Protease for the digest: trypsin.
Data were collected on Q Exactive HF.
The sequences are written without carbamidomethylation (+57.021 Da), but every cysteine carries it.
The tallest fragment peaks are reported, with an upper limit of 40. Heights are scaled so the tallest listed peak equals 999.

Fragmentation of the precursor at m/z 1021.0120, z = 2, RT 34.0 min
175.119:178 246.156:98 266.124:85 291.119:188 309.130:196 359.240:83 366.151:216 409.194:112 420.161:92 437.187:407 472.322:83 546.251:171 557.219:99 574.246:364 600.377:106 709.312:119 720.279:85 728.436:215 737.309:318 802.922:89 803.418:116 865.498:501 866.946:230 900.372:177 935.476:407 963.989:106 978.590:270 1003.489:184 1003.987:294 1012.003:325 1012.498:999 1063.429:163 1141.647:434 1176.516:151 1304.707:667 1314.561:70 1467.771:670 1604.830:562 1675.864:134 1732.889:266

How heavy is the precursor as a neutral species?
The neutral mass is 2040.009 Da, from (m/z − 1.00728) × 2.

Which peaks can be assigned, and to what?
175.12 y1, 246.16 y2, 266.12 internal-HQ, 291.12 b3-H2O, 309.13 b3, 359.24 y3, 366.15 b4, 409.19 a5, 420.16 b5-NH3, 437.19 b5, 472.32 y4, 546.25 a6, 557.22 b6-NH3, 574.25 b6, 600.38 y5, 709.31 a7, 720.28 b7-NH3, 728.44 y6, 737.31 b7, 802.92 y12 2+, 803.42 y12 2+ M+1, 865.50 y7, 866.95 y14 2+, 900.37 b8, 935.48 y15 2+, 963.99 y16 2+, 978.59 y8, 1012.00 precursor-H2O 2+, 1012.50 precursor-NH3 2+, 1063.43 b9, 1141.65 y9, 1176.52 b10, 1304.71 y10, 1467.77 y11, 1604.83 y12, 1675.86 y13, 1732.89 y14

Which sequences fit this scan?
NGHGAHYYYIHQQLLAR, 99%

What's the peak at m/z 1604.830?
The peak at m/z 1604.830 is the ion y12, which here means the last 12 residues (HYYYIHQQLLAR), charge 1+.

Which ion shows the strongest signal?
At m/z 1012.498 the ion is precursor-NH3 2+, which denotes the whole peptide after loss of ammonia.

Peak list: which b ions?
b3, b4, b5, b6, b7, b8, b9 and b10.